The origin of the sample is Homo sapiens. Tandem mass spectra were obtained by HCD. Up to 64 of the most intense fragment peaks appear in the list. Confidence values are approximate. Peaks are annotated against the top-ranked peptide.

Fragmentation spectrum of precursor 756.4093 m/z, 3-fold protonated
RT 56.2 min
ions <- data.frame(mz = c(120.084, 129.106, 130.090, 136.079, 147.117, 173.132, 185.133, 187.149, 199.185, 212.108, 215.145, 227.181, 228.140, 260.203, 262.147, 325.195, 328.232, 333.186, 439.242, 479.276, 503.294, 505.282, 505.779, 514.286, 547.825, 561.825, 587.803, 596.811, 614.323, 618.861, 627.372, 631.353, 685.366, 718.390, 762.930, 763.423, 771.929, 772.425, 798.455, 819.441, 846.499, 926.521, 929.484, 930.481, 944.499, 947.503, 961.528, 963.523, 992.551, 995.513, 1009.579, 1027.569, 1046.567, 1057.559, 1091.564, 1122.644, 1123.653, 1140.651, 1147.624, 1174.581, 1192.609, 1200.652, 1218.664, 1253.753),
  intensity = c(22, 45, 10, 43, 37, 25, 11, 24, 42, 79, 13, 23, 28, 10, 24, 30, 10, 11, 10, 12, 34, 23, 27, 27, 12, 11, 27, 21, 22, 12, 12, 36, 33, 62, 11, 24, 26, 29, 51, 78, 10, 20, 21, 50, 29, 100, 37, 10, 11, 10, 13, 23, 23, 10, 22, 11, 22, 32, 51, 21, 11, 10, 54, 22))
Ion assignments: 631.353 y6 | 1046.567 y10 | 614.323 y6-NH3 | 929.484 y9-H2O
Assignment: [Acetyl]-QTLLINPNIATVQTSQGLADK
Est. probability: 0.30
Competing matches: QTLLINPNIATVQTSQGLADK[Acetyl] 0.15; anything else 0.55
These differ only in where the modification sits.
Neutral mass: 2266.206 Da